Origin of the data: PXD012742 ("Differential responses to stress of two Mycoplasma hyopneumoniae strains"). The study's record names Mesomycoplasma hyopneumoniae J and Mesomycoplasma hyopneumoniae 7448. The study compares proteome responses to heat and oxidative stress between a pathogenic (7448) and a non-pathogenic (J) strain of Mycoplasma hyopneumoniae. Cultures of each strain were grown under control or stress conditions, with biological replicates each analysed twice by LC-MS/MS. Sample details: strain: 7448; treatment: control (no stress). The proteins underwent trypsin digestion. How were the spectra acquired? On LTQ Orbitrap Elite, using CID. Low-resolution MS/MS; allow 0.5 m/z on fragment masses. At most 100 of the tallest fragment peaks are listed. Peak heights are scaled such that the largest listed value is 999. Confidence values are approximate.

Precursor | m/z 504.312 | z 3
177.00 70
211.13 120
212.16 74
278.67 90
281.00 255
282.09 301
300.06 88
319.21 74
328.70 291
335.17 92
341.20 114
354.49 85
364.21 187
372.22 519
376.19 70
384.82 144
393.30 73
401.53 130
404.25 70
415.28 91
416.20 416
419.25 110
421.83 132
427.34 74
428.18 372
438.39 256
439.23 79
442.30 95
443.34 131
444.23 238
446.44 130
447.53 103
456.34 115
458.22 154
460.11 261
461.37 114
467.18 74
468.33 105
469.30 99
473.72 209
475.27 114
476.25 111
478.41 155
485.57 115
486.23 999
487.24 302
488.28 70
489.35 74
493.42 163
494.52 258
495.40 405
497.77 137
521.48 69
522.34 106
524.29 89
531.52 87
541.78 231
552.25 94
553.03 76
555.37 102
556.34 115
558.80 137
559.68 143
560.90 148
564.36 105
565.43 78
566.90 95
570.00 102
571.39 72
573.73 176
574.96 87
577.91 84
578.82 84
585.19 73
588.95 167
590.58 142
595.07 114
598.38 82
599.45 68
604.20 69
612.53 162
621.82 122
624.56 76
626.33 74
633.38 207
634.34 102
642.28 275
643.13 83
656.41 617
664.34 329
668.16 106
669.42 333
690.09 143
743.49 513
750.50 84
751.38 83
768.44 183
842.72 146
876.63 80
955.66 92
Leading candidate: NINTILVSPVIVTK, 99%
Bond coverage: 4 of 13
From protein: 46 kDa surface antigen (p46, P0C0J8)
Position in protein: 395-408
Protein's organism: Mesomycoplasma hyopneumoniae
Order not shown by the fragments: N1-I5, P9-K14
Marked peaks:
656.41,y6
743.49,y7
372.22,y7^2
421.83,y8^2
955.66,y9
478.41,y9^2
556.34,b5
669.42,b6
768.44,b7
384.82,b7^2
428.18,b8^2
442.30,y4-18
211.13,b2-17